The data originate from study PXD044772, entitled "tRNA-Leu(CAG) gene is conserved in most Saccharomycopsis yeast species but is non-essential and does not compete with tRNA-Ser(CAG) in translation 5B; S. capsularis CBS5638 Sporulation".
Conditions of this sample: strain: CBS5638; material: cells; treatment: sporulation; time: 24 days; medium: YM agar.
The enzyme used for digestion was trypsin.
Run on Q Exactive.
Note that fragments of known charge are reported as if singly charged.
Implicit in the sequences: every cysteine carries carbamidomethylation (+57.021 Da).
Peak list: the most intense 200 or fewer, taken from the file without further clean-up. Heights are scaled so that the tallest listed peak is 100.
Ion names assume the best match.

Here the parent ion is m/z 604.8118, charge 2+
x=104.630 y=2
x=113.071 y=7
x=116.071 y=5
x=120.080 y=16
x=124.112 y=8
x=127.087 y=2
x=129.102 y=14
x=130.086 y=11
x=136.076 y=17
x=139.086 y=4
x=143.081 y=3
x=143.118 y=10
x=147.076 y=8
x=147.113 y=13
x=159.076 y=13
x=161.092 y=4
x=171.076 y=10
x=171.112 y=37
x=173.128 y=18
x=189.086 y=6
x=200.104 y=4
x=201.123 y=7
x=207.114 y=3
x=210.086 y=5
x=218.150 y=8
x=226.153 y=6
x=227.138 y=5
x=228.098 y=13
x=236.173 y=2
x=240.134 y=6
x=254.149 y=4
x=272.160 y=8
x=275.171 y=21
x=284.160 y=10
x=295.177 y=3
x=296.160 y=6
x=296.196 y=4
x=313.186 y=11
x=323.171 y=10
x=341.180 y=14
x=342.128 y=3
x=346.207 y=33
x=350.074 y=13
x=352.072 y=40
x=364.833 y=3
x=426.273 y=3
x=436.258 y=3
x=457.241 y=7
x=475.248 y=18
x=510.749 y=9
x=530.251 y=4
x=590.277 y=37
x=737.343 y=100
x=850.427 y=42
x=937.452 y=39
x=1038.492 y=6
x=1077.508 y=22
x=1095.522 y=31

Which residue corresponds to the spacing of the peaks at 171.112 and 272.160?
The two peaks differ by 101.048; this matches threonine (T), residue mass 101.048.

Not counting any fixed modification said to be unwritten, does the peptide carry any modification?
Nope.

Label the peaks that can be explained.
147.113 is y1 | 218.150 is y2 | 275.171 is y3 | 346.207 is y4 | 475.248 is y5 | 590.277 is y6 | 737.343 is y7 | 850.427 is y8 | 937.452 is y9 | 1095.522 is y11 | 171.112 is b2 | 272.160 is b3 | 129.102 is y1-H2O | 130.086 is y1-NH3 | 201.123 is y2-NH3 | 457.241 is y5-H2O | 510.749 is y10-H2O++ | 1077.508 is y11-H2O | 254.149 is b3-H2O | 341.180 is b4-H2O | 143.118 is a2 | 159.076 is internal GT | 161.092 is internal TS-CO | 171.076 is internal TS-H2O | 189.086 is internal TS | 200.104 is internal AGA | 120.080 is immonium F

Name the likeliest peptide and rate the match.
IGTSLFDEAGAK, probability 99%

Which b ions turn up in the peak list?
b2 and b3.